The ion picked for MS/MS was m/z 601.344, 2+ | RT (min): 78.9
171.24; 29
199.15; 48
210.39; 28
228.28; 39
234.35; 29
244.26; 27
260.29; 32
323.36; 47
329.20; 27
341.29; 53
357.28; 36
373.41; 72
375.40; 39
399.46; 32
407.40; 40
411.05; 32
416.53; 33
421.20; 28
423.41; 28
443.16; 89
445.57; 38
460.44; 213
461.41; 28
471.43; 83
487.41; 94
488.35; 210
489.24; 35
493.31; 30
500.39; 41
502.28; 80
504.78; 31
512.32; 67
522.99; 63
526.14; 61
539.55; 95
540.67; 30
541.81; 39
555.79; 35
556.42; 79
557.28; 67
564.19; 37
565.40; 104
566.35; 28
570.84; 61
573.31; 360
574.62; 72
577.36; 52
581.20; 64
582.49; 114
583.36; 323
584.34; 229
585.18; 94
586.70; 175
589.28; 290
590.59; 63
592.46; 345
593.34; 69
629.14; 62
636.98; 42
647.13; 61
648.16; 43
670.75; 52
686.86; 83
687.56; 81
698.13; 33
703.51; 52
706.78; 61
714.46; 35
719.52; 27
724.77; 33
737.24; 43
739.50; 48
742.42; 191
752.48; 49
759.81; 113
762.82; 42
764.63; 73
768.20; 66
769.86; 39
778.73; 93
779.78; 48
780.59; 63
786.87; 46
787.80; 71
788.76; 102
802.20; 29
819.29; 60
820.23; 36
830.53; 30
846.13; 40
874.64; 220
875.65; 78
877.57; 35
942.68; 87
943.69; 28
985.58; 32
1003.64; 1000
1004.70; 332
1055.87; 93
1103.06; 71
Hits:
1. VVEDWLSLLK - high
Modified residues: none; Theoretical neutral mass: 1200.6754 Da; Cleavages seen: 8 of 9; Source protein: Protein tyrosine phosphatase type IVA 3 (Ptp4a3, Q9D658); Location: 80-89; Measured neutral mass: 1200.673 Da; Residues the ladder does not order: none
What each peak is: 171.24 -> a2, 199.15 -> b2, 260.29 -> y2, 373.41 -> y3, 443.16 -> b4, 460.44 -> y4, 461.41 -> y4 M+1, 502.28 -> y8++, 573.31 -> y5, 592.46 -> parent-H2O++, 742.42 -> b6, 759.81 -> y6, 874.64 -> y7, 875.65 -> y7 M+1, 942.68 -> b8, 943.69 -> b8 M+1, 1003.64 -> y8, 1004.70 -> y8 M+1, 1055.87 -> b9

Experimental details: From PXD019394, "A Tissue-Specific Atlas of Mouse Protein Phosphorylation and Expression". The sample comes from Mus musculus. enzyme=trypsin. Fragmentation was carried out by CID, with LTQ Orbitrap as the instrument. Low-resolution MS/MS; allow 0.5 m/z on fragment masses.